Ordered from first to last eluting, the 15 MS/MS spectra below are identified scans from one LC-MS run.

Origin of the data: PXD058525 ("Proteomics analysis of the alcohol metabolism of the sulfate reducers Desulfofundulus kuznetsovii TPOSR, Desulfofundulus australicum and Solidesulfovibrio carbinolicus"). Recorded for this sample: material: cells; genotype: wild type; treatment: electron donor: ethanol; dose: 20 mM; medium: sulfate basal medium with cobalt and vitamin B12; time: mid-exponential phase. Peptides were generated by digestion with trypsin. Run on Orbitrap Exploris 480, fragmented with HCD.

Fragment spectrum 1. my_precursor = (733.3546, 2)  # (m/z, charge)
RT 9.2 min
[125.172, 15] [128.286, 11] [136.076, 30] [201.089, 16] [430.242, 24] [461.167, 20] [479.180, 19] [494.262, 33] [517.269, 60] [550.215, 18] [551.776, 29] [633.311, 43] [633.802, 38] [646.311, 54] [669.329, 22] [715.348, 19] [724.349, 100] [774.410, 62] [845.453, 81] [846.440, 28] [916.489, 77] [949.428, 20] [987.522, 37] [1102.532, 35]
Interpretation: EAYDAAAKESPTGR
Posterior probability: 99%
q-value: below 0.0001
Peak identities: 136.076: Imm-Y | 201.089: b2 | 430.242: y4 | 461.167: b4-H2O | 479.180: b4 | 494.262: y10++ | 517.269: y5 | 550.215: b5 | 551.776: y11++ | 633.311: y12++ | 646.311: y6 | 724.349: parent-H2O++ | 774.410: y7 | 845.453: y8 | 916.489: y9 | 949.428: b9 | 987.522: y10 | 1102.532: y11

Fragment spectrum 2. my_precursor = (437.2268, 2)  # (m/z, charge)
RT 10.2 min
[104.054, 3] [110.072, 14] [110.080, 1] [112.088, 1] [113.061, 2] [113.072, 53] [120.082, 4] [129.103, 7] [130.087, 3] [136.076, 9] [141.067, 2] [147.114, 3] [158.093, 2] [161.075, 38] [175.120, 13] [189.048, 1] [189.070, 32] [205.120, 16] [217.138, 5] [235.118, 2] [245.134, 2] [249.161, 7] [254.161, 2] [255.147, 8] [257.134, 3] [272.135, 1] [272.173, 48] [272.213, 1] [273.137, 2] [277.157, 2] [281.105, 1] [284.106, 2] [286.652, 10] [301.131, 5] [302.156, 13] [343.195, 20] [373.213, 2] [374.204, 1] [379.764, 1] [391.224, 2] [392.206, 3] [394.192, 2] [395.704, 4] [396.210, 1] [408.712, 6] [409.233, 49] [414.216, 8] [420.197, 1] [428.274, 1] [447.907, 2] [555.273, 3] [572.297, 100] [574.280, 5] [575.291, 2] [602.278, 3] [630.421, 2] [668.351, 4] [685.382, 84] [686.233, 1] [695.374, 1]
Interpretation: GMLYHPR
Posterior probability: 99%
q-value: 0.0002
Peak identities: 104.054: Imm-M | 110.072: Imm-H | 112.088: Imm-R-NH3 | 136.076: Imm-Y | 158.093: y1-NH3 | 161.075: a2 | 175.120: y1 | 189.070: b2 | 217.138: int(ML-CO) | 245.134: int(ML) | 249.161: int(LY-CO) | 254.161: y2-H2O | 255.147: y2-NH3 | 272.173: y2 | 273.137: int(YH-CO) | 277.157: int(LY) | 286.652: y4++ | 301.131: int(YH) | 302.156: b3 | 343.195: y5++ | 391.224: y3-H2O | 392.206: y3-NH3 | 408.712: y6++ | 409.233: y3 | 414.216: int(LYH) | 555.273: y4-NH3 | 572.297: y4 | 574.280: a5 | 602.278: b5 | 668.351: y5-NH3 | 685.382: y5

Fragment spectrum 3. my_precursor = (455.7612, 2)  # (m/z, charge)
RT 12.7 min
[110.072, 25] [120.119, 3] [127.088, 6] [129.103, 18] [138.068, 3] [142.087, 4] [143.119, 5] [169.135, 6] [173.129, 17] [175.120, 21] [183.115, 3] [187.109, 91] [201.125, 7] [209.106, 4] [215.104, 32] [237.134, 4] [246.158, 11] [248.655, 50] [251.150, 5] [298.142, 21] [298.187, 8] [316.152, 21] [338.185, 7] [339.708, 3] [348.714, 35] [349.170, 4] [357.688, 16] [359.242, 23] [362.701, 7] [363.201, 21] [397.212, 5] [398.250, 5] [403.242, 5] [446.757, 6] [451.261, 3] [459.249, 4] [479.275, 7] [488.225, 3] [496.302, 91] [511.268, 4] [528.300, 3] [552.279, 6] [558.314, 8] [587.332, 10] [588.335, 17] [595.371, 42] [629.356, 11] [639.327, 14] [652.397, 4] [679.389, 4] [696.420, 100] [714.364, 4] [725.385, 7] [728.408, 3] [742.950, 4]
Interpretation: DVTVHLAR
Posterior probability: 99%
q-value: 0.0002
Peak identities: 110.072: Imm-H | 173.129: int(VT-CO) | 175.120: y1 | 183.115: int(VT-H2O) | 187.109: a2 | 201.125: int(VT) | 215.104: b2 | 237.134: int(VH) | 246.158: y2 | 248.655: y4++ | 251.150: int(HL) | 298.142: b3-H2O | 298.187: y5++ | 316.152: b3 | 338.185: int(TVH) | 339.708: y6-H2O++ | 348.714: y6++ | 359.242: y3 | 397.212: b4-H2O | 398.250: y7++ | 446.757: parent-H2O++ | 479.275: y4-NH3 | 496.302: y4 | 552.279: b5 | 595.371: y5 | 679.389: y6-NH3 | 696.420: y6

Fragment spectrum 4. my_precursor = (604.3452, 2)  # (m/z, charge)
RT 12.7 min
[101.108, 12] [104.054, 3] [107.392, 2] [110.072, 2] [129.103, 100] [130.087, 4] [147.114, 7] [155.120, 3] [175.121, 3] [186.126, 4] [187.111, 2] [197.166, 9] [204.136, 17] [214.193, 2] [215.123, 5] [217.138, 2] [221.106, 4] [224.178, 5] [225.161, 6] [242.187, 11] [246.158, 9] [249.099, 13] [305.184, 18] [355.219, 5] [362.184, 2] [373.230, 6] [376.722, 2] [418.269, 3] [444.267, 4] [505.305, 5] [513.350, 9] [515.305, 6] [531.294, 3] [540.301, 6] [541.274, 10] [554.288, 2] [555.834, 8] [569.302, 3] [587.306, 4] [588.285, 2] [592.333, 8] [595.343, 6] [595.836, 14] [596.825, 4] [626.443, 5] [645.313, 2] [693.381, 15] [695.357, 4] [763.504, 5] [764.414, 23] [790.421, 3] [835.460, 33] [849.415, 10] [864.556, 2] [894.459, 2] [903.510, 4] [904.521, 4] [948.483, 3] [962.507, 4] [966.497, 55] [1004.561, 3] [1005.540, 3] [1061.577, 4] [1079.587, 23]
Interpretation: KLMAATSSLTGK
Posterior probability: 99%
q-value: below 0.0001
Peak identities: 101.108: a1 | 104.054: Imm-M | 129.103: y1-H2O | 130.087: y1-NH3 | 147.114: y1 | 186.126: y2-H2O | 187.111: y2-NH3 | 204.136: y2 | 214.193: a2 | 224.178: b2-H2O | 225.161: b2-NH3 | 242.187: b2 | 305.184: y3 | 355.219: b3-H2O | 373.230: b3 | 418.269: y4 | 444.267: b4 | 505.305: y5 | 515.305: b5 | 531.294: b11++ | 540.301: y11++ | 592.333: y6 | 595.343: parent-H2O++ | 595.836: parent-NH3++ | 693.381: y7 | 764.414: y8 | 790.421: b8 | 835.460: y9 | 903.510: b9 | 904.521: b9 M+1 | 948.483: y10-H2O | 966.497: y10 | 1004.561: b10 | 1061.577: b11 | 1079.587: y11

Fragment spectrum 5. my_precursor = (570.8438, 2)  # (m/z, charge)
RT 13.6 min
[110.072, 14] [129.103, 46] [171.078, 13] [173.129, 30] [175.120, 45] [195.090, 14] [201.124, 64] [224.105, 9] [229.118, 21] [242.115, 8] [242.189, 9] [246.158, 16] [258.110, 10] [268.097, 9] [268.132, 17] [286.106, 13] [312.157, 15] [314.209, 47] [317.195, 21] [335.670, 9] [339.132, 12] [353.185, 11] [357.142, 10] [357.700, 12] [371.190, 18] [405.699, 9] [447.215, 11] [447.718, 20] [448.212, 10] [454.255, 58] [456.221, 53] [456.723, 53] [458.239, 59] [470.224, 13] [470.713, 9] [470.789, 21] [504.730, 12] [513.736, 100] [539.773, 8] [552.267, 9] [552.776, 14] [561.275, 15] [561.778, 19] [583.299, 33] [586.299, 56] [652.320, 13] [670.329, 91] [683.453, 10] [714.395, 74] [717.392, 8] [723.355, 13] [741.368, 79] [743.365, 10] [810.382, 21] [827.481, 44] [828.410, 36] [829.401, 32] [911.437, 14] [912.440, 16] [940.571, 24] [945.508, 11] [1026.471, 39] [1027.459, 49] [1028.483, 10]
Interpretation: SLLLKQPADR
Posterior probability: 99%
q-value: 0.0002
Peak identities: 173.129: a2 | 175.120: y1 | 201.124: b2 | 314.209: b3 | 357.700: y6++ | 458.239: y4 | 470.789: y8++ | 586.299: y5 | 683.453: b6 | 714.395: y6 | 827.481: y7 | 940.571: y8

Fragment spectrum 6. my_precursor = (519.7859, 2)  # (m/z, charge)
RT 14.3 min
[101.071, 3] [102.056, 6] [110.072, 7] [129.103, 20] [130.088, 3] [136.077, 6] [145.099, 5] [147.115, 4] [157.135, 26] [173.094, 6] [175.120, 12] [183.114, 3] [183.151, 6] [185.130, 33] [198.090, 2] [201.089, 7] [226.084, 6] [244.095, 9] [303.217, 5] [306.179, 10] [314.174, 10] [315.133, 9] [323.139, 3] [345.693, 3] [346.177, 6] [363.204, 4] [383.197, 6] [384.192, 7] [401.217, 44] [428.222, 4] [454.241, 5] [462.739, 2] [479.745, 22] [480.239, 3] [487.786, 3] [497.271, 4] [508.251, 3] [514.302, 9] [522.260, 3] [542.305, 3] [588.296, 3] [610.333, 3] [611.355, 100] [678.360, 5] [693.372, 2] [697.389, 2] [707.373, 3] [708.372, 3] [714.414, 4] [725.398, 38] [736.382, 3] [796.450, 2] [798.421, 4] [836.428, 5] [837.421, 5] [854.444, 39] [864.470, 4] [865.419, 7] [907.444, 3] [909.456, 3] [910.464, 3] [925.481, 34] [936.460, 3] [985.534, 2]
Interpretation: IAENPIPER
Posterior probability: 99%
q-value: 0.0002
Peak identities: 102.056: Imm-E | 157.135: a2 | 173.094: int(AE-CO) | 175.120: y1 | 185.130: b2 | 201.089: int(AE) | 226.084: int(EN-H2O) | 244.095: int(EN) | 306.179: y5++ | 314.174: b3 | 315.133: int(AEN) | 363.204: y6++ | 384.192: y3-NH3 | 401.217: y3 | 428.222: b4 | 454.241: y8-H2O++ | 497.271: y4-NH3 | 514.302: y4 | 611.355: y5 | 708.372: y6-NH3 | 725.398: y6 | 836.428: y7-H2O | 837.421: y7-NH3 | 854.444: y7 | 925.481: y8

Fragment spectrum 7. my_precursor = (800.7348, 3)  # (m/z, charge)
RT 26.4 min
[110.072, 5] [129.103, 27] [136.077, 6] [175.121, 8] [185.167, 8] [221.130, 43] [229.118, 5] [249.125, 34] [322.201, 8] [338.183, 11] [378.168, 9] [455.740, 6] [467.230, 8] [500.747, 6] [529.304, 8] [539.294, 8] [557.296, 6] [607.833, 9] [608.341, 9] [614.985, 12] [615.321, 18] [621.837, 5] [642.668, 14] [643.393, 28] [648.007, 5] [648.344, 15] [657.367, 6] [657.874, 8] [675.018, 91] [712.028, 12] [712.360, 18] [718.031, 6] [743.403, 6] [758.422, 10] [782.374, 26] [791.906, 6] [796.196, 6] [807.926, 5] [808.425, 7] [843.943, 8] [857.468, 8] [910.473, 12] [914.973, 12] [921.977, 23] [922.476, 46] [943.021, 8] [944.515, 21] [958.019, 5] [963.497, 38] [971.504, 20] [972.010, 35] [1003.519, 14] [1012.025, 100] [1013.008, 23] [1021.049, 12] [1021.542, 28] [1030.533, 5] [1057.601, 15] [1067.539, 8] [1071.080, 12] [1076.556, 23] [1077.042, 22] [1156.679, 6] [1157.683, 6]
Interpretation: TFEPPAAGRDTAYIKSLDEYR
Posterior probability: 90%
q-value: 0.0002
Peak identities: 136.077: Imm-Y | 175.121: y1 | 221.130: a2 | 249.125: b2 | 338.183: y2 | 378.168: b3 | 455.740: y7++ | 467.230: y3 | 675.018: y18+++ | 718.031: y19+++ | 782.374: y6 | 843.943: y14++ | 910.473: y7 | 914.973: y16++ | 963.497: y17++ | 1003.519: y18-NH3++ | 1012.025: y18++ | 1067.539: y19-H2O++ | 1076.556: y19++

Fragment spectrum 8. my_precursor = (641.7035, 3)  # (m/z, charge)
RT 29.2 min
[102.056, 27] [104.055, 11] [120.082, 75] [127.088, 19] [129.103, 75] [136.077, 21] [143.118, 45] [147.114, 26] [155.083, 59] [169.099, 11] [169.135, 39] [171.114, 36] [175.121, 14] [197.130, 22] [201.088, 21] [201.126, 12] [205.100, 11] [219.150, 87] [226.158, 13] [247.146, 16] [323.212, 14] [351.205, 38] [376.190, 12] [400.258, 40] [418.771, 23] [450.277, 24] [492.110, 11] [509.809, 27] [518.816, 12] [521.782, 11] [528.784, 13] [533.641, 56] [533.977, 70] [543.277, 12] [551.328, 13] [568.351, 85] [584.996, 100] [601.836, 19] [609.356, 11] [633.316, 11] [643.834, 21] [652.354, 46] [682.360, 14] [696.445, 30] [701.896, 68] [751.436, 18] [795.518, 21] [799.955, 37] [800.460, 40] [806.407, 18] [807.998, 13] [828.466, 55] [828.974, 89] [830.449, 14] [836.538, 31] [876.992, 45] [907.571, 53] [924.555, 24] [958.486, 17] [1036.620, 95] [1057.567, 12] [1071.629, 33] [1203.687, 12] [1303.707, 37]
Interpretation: VAPGPVVTMFEVKPAPGVK
Posterior probability: 99%
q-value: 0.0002
Peak identities: 102.056: Imm-E | 104.055: Imm-M | 120.082: Imm-F | 129.103: y1-H2O | 143.118: a2 | 147.114: y1 | 171.114: b2 | 351.205: int(PGPV) | 376.190: int(FEV) | 400.258: y4 | 450.277: int(PGPVV) | 551.328: y6-NH3 | 568.351: y6 | 584.996: y17+++ | 601.836: y11++ | 652.354: y12++ | 696.445: y7 | 701.896: y13++ | 751.436: y14++ | 795.518: y8 | 799.955: y15++ | 800.460: y15++ M+1 | 828.466: y16++ | 828.974: y16++ M+1 | 830.449: b17-H2O++ | 876.992: y17++ | 924.555: y9 | 1071.629: y10 | 1303.707: y12

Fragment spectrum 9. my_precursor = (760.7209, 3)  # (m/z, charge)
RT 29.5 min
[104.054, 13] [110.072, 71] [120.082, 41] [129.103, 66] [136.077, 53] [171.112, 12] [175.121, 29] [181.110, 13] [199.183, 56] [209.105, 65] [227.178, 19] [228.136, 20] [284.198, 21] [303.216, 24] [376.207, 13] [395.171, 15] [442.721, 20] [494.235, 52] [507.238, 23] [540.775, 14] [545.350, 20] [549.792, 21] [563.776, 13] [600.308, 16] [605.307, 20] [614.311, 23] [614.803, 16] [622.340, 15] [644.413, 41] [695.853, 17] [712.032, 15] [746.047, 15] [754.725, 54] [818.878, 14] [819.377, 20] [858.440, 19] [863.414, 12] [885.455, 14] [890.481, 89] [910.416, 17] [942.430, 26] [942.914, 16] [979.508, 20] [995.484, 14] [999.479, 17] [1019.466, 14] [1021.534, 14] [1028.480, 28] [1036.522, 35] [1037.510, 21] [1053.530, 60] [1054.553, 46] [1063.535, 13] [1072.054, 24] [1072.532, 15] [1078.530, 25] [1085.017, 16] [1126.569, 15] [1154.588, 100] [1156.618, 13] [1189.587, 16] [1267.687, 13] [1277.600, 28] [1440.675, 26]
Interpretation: HADAVKFDELTYMDVLEKR
Posterior probability: 99%
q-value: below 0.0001
Peak identities: 104.054: Imm-M | 110.072: Imm-H | 120.082: Imm-F | 136.077: Imm-Y | 171.112: int(AV) | 175.121: y1 | 181.110: a2 | 209.105: b2 | 303.216: y2 | 376.207: b7-H2O++ | 395.171: b4 | 442.721: b8++ | 494.235: b5 | 507.238: b9++ | 545.350: y4 | 563.776: b10++ | 605.307: b6-NH3 | 614.311: b11++ | 622.340: b6 | 644.413: y5 | 695.853: b12++ | 754.725: parent-H2O+++ | 818.878: b14++ | 819.377: b14++ M+1 | 885.455: y14-NH3++ | 890.481: y7 | 995.484: b9-H2O | 1036.522: y17++ | 1053.530: y8 | 1063.535: y18-NH3++ | 1072.054: y18++ | 1126.569: b10 | 1154.588: y9 | 1267.687: y10

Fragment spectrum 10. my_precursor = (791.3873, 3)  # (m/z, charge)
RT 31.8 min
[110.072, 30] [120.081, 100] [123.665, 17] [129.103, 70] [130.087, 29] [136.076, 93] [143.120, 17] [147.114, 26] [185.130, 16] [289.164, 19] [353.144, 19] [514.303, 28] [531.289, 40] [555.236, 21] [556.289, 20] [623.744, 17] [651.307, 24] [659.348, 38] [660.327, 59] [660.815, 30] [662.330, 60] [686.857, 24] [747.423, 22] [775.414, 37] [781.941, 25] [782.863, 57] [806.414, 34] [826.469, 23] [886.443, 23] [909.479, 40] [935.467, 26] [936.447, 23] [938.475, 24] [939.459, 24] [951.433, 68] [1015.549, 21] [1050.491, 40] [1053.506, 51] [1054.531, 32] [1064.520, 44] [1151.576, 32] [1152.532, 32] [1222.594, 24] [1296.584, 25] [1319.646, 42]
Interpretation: AGHDPALLYDPATDEFQELGGR
Posterior probability: 90%
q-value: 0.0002
Peak identities: 110.072: Imm-H | 120.081: Imm-F | 136.076: Imm-Y | 185.130: int(AL) | 289.164: y3 | 531.289: y5 | 651.307: y12-H2O++ | 659.348: y6 | 660.327: y12++ | 662.330: b7 | 747.423: a8 | 775.414: b8 | 806.414: y7 | 935.467: y8 | 938.475: b9 | 939.459: y17-NH3++ | 1050.491: y9 | 1053.506: b10 | 1222.594: y11 | 1319.646: y12

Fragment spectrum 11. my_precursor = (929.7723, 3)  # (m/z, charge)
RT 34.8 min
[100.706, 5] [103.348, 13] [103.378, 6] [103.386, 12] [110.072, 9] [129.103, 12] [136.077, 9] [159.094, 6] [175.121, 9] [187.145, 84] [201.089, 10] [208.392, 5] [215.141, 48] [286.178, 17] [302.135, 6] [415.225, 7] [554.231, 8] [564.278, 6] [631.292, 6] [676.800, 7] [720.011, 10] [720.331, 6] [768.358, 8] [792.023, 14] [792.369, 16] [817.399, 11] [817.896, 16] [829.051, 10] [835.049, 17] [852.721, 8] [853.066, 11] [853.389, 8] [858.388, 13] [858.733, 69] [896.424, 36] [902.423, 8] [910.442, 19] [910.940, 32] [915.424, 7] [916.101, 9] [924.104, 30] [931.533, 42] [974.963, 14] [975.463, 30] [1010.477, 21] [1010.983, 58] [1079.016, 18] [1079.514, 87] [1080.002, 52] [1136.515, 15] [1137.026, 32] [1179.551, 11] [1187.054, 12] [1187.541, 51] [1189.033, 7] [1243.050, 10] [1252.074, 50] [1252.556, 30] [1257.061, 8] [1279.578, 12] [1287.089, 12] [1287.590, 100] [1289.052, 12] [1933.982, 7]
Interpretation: TLAETDHAEWWFNGPNRQWWSR
Posterior probability: 90%
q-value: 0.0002
Peak identities: 110.072: Imm-H | 159.094: Imm-W | 175.121: y1 | 187.145: a2 | 215.141: b2 | 286.178: b3 | 302.135: int(AET) | 415.225: b4 | 631.292: b6 | 768.358: b7 | 792.369: b13-H2O++ | 817.399: y12++ | 817.896: y12++ M+1 | 910.442: y13++ | 910.940: y13++ M+1 | 924.104: parent-NH3+++ | 974.963: y14++ | 975.463: y14++ M+1 | 1010.477: y15++ | 1079.016: y16++ | 1136.515: y17++ | 1137.026: y17++ M+1 | 1187.054: y18++ | 1243.050: y19-NH3++ | 1287.089: y20++

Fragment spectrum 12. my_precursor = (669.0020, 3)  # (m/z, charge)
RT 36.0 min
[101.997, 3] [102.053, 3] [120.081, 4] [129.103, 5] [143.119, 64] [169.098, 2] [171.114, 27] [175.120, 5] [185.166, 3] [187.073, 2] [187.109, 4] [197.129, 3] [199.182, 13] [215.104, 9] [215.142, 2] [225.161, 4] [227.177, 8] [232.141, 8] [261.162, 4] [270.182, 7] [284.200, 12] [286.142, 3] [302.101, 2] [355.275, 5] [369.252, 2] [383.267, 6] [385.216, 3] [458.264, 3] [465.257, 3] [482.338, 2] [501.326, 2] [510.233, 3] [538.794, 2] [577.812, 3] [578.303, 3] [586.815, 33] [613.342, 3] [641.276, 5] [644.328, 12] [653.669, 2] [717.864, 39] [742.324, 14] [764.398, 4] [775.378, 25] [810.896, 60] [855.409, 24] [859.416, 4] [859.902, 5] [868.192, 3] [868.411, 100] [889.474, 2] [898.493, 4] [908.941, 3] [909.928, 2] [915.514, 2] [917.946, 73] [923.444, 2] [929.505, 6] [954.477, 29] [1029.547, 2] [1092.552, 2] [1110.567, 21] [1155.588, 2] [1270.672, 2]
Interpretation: GIVDADFDQEWVERLGR
Posterior probability: 99%
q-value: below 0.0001
Peak identities: 120.081: Imm-F | 143.119: a2 | 171.114: b2 | 175.120: y1 | 187.073: int(DA) | 187.109: int(VD-CO) | 215.104: int(VD) | 232.141: y2 | 270.182: b3 | 286.142: int(VDA) | 302.101: int(DAD) | 458.264: y7++ | 501.326: y4 | 577.812: y9-H2O++ | 578.303: y9-NH3++ | 586.815: y9++ | 613.342: y5-NH3 | 644.328: y10++ | 717.864: y11++ | 775.378: y12++ | 810.896: y13++ | 859.902: y14-NH3++ | 868.411: y14++ | 898.493: y7-NH3 | 908.941: y15-H2O++ | 915.514: y7 | 917.946: y15++ | 1155.588: y9-NH3
Probable co-eluting peptide: LLGVVLTMYDGR [z=2] - 227.177: b2 | 284.200: b3 | 383.267: b4 | 482.338: b5 | 510.233: y4 | 641.276: y5 | 742.324: y6 | 855.409: y7 | 954.477: y8 | 1110.567: y10

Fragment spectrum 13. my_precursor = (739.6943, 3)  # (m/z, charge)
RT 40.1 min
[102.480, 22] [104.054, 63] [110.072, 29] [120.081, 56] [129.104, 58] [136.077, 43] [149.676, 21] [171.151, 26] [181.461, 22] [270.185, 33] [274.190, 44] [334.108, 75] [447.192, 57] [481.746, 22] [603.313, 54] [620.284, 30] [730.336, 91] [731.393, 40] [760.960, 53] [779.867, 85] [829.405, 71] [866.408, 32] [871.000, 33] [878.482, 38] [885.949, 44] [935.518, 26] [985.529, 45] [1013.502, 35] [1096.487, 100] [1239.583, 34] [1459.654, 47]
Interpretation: MSDLIVVGYDDMFKAEEVR
Posterior probability: 99%
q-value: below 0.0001
Peak identities: 104.054: Imm-M | 120.081: Imm-F | 136.077: Imm-Y | 274.190: y2 | 334.108: b3 | 447.192: b4 | 603.313: y5 | 620.284: y10++ | 730.336: y12++ | 731.393: y6 | 779.867: y13++ | 829.405: y14++ | 878.482: y7 | 885.949: y15++ | 1239.583: y10 | 1459.654: y12

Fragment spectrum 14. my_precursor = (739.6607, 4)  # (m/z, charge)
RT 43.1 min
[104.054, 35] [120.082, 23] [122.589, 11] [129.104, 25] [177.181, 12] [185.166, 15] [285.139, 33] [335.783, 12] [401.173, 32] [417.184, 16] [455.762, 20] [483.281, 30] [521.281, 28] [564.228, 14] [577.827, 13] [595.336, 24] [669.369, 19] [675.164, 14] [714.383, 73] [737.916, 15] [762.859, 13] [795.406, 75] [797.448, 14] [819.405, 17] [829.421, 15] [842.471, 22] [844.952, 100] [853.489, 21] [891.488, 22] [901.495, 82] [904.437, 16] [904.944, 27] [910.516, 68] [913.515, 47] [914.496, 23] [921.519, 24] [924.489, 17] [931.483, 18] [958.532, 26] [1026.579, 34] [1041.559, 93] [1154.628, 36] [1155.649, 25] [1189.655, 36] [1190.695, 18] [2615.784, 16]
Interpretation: LAAERGALAGMLLVDDAVYLAKPEIAER
Posterior probability: 90%
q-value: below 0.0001
Peak identities: 104.054: Imm-M | 455.762: b10++ | 521.281: b11++ | 577.827: b12++ | 595.336: y10++ | 669.369: b7 | 714.383: y6 | 795.406: y14++ | 842.471: y7 | 844.952: y15++ | 853.489: b9 | 901.495: y16++ | 910.516: b10 | 913.515: y8 | 924.489: y26+++ | 1026.579: y9 | 1041.559: b11 | 1154.628: b12 | 1189.655: y10

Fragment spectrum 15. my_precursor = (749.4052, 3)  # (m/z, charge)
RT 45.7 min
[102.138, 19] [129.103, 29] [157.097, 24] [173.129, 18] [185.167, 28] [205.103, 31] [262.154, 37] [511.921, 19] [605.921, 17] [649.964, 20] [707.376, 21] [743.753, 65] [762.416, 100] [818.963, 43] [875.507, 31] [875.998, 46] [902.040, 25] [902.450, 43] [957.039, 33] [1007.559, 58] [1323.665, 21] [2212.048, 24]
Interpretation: TMTYLLPVLEEVIRNPDSR
Posterior probability: 90%
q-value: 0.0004
Peak identities: 205.103: a2 | 262.154: y2 | 762.416: y13++ | 818.963: y14++ | 875.507: y15++ | 957.039: y16++ | 1007.559: y17++